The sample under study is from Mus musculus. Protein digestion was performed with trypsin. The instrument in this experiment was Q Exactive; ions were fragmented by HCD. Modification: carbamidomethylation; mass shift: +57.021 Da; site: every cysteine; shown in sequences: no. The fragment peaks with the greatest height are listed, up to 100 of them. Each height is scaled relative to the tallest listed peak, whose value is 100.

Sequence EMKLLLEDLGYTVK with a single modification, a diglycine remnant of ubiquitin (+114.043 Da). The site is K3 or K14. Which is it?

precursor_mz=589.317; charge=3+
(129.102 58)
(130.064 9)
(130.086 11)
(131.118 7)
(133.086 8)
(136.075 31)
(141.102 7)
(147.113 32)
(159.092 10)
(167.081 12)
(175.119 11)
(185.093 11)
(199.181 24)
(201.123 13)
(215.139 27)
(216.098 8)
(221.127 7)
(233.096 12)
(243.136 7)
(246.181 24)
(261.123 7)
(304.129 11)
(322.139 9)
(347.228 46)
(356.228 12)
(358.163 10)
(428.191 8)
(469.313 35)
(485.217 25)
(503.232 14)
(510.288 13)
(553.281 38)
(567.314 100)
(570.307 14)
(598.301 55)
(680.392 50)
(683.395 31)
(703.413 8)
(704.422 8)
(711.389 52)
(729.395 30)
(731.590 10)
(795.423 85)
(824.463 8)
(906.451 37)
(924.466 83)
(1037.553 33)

Modification at K3 explains y5+ at 567.314, y7+ at 795.423 and y8+ at 924.466; modification at K14 does not. K3 is the modified position, so the peptide reads EMK[GG]LLLEDLGYTVK.

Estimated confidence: 99%
Marked peaks:
129.10 y1-H2O+
130.09 y1-NH3+
136.08 Imm-Y
147.11 y1+
201.12 internal TV
233.10 a2+
246.18 y2+
304.13 internal GYT-H2O
322.14 internal GYT
347.23 y3+
356.23 internal K[GG]L
358.16 internal LED
469.31 internal K[GG]LL
485.22 b3-H2O+
503.23 b3+
510.29 y4+
567.31 y5+
598.30 b4-H2O+
680.39 y6+
711.39 b5-H2O+
729.40 b5+
795.42 y7+
824.46 b6-H2O+
906.45 y8-H2O+
924.47 y8+
1037.55 y9+